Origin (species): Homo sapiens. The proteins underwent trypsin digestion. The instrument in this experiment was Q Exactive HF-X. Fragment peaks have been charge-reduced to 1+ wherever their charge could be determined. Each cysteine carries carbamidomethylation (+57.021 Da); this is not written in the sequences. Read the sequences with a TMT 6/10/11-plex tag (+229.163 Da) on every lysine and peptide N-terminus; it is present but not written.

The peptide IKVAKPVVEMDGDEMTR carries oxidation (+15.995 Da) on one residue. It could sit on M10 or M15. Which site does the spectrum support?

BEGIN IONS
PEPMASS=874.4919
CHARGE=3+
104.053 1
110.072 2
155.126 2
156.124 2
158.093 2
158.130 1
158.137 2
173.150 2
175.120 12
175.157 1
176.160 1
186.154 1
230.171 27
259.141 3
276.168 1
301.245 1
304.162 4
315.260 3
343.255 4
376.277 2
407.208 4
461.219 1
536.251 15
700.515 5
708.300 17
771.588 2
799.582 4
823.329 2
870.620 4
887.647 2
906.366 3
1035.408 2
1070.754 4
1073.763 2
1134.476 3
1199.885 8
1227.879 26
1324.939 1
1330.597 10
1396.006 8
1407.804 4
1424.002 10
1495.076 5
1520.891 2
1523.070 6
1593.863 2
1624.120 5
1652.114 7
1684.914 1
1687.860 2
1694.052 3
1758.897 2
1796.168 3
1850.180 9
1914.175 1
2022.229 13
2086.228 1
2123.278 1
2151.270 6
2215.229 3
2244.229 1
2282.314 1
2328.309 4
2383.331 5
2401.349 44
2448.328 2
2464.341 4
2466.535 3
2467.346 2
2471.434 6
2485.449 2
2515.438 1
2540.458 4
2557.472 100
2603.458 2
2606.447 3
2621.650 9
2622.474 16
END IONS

Agreement with y3 at 407.208, y4 at 536.251 and y6 at 708.300 is found for M10 but not for M15. Answer: M10 (IKVAKPVVEM[+15.9949]DGDEMTR).

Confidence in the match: 0.99
Fragment assignments: 104.053: immonium M | 158.093: y1-NH3 | 175.120: y1 | 230.171: whole tag | 259.141: y2-NH3 | 276.168: y2 | 315.260: a1 | 343.255: b1 | 407.208: y3 | 536.251: y4 | 700.515: b2 | 708.300: y6 | 771.588: a3 | 799.582: b3 | 823.329: y7 | 870.620: b4 | 906.366: y8-CH4SO | 1035.408: y9-CH4SO | 1134.476: y10-CH4SO | 1199.885: a5 | 1227.879: b5 | 1324.939: b6 | 1330.597: y12-CH4SO | 1396.006: a7 | 1424.002: b7 | 1495.076: a8 | 1523.070: b8 | 1624.120: a9 | 1652.114: b9 | 1687.860: y13-CH4SO | 1758.897: y14-CH4SO | 1850.180: b11-CH4SO | 1914.175: b11 | 2022.229: b13-CH4SO | 2086.228: b13 | 2151.270: b14-CH4SO | 2215.229: y16-CH4SO | 2282.314: b15-CH4SO | 2328.309: b15-H2O